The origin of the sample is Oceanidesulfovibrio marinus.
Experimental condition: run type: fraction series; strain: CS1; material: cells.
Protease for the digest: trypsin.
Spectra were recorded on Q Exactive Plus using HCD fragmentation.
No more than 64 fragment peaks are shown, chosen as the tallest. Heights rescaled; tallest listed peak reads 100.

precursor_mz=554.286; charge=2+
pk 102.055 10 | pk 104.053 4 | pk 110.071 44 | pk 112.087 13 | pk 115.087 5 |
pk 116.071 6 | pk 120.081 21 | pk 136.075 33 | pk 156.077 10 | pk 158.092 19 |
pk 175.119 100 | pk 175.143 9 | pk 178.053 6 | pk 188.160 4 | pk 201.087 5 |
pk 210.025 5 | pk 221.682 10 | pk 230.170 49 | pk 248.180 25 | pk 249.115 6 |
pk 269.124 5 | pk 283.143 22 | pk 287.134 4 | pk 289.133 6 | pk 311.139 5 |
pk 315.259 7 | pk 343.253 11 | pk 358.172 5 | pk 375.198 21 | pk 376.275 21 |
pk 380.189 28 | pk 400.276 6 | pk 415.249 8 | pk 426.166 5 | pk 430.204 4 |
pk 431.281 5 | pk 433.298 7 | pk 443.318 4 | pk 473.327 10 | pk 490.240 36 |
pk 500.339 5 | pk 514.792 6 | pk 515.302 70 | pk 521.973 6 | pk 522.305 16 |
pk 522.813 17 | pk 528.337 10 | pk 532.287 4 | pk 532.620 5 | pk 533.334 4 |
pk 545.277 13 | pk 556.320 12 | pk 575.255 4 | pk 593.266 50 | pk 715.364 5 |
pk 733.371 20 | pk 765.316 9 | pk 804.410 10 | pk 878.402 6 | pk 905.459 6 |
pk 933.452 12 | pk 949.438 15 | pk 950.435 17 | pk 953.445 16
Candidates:
1. (tmt)-LGDW(diox)AER - probable, 90%
Modifications: a TMT 6/10/11-plex tag on the N-terminus and dioxidation on W4
Chemical formula: C45[13C]4H75N12[15N]O16
Monoisotopic mass: 1106.5559 Da
Explained intensity: 47%
Cleavages seen: 6 of 6
Protein match: Dissimilatory-type sulfite reductase subunit beta (dsrB, A0A6P1ZKV4)
Protein positions: 337-343
Taxon: Oceanidesulfovibrio marinus
Residues whose order the peaks leave open: none
Interpreted peaks: 102.06 (Imm-E), 112.09 (Imm-R-NH3), 158.09 (y1-NH3), 175.12 (y1), 230.17 (cleaved tag), 287.13 (y2-NH3), 315.26 (a1), 343.25 (b1), 358.17 (y3-NH3), 375.20 (y3), 400.28 (b2), 515.30 (b3), 545.28 (precursor-H2O^2+), 575.26 (y4-H2O), 593.27 (y4), 715.36 (b4-H2O), 733.37 (b4), 765.32 (y6), 804.41 (b5), 905.46 (a6), 933.45 (b6)